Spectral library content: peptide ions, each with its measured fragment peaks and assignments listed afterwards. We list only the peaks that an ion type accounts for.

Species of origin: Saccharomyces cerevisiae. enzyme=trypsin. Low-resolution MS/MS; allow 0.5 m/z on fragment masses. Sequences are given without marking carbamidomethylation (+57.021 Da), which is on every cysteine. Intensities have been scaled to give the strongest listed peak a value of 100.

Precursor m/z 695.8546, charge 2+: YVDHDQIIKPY
[279.18, 100] (y2)
[407.27, 85] (y3)
[408.27, 13] (y3 13C)
[487.27, 13] (a4)
[502.34, 7] (y4-H2O)
[515.27, 7] (b4)
[520.35, 15] (y4)
[564.82, 38] (y9++)
[605.36, 44] (b10++ or y10-H2O++)
[630.29, 28] (b5)
[758.34, 58] (b6)
[759.35, 28] (b6 13C)
[761.50, 20] (y6)
[843.43, 8] (a7)
[854.49, 13] (b7-NH3)
[871.43, 72] (b7)
[872.43, 38] (b7 13C)
[984.52, 49] (b8)
[985.52, 28] (b8 13C)
[1013.58, 9] (y8)
[1112.62, 27] (b9)
[1192.59, 8] (b10-NH3)
Confidence: high, 99%

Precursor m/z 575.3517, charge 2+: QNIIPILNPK
[244.21, 15] (y2)
[338.23, 9] (b3-H2O)
[339.21, 22] (b3-NH3)
[356.23, 11] (b3)
[358.25, 20] (y3)
[451.31, 6] (b4-H2O)
[452.29, 7] (b4-NH3)
[471.33, 11] (y4)
[651.43, 6] (a6)
[681.47, 100] (y6)
Confidence: high, 99%

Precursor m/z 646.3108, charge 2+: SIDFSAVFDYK
[310.22, 56] (y2)
[316.20, 61] (b3)
[425.24, 28] (y3)
[463.26, 90] (b4)
[572.31, 39] (y4)
[603.32, 27] (b6-H2O)
[671.38, 92] (y5)
[829.45, 100] (y7)
[976.52, 43] (y8)
[1091.55, 50] (y9)
Confidence: high, 99%

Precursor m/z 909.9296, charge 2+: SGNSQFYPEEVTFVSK
[234.19, 11] (y2)
[259.14, 9] (b3)
[333.26, 23] (y3)
[346.18, 32] (b4)
[456.22, 30] (b5-H2O)
[474.23, 48] (b5)
[581.37, 36] (y5)
[593.30, 10] (a6)
[603.29, 49] (b6-H2O)
[604.28, 58] (b6-NH3)
[605.27, 13] (b6-NH3 13C)
[621.30, 90] (b6)
[622.30, 31] (b6 13C)
[680.43, 12] (y6)
[756.37, 16] (a7)
[766.35, 34] (b7-H2O)
[767.34, 59] (b7-NH3)
[768.34, 24] (b7-NH3 13C)
[784.36, 100] (b7)
[785.37, 24] (b7 13C)
[809.48, 9] (y7)
[863.43, 11] (b8-H2O)
[1035.58, 83] (y9)
[1036.58, 46] (y9 13C)
[1198.64, 21] (y10)
[1199.65, 8] (y10 13C)
Confidence: high, 99%